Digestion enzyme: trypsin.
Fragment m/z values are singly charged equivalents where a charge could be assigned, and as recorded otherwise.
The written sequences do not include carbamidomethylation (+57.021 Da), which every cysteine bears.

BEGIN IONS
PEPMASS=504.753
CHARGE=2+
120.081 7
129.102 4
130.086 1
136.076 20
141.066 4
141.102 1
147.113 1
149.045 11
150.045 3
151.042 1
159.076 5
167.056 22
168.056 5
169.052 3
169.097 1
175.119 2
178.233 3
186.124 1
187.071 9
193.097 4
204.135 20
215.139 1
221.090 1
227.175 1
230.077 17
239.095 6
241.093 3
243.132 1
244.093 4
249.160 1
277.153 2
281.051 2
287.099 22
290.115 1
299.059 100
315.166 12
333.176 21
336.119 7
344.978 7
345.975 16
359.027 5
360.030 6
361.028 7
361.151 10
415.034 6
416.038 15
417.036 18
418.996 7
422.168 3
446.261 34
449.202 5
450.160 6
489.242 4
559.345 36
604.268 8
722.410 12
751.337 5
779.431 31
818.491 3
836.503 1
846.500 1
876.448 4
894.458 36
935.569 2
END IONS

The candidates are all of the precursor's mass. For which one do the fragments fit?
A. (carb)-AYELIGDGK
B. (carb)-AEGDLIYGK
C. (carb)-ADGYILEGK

C, peptide (carb)-ADGYILEGK. Matched b and y fragment ions: 3 for A, 4 for B and 11 for C.

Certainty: fairly confident, 85%
Fragment annotation: 129.102 [y1-H2O]; 130.086 [y1-NH3]; 136.076 [Imm-Y]; 147.113 [y1]; 159.076 [int. EG-CO]; 186.124 [y2-H2O]; 187.071 [int. EG]; 204.135 [y2]; 215.139 [int. LE-CO]; 227.175 [int. IL]; 230.077 [b2]; 243.132 [int. LE]; 249.160 [int. YI-CO]; 277.153 [int. YI]; 287.099 [b3]; 315.166 [y3-H2O]; 333.176 [y3]; 336.119 [int. DGY]; 422.168 [a4]; 446.261 [y4]; 449.202 [int. DGYI]; 450.160 [b4]; 559.345 [y5]; 722.410 [y6]; 779.431 [y7]; 876.448 [y8-H2O]; 894.458 [y8]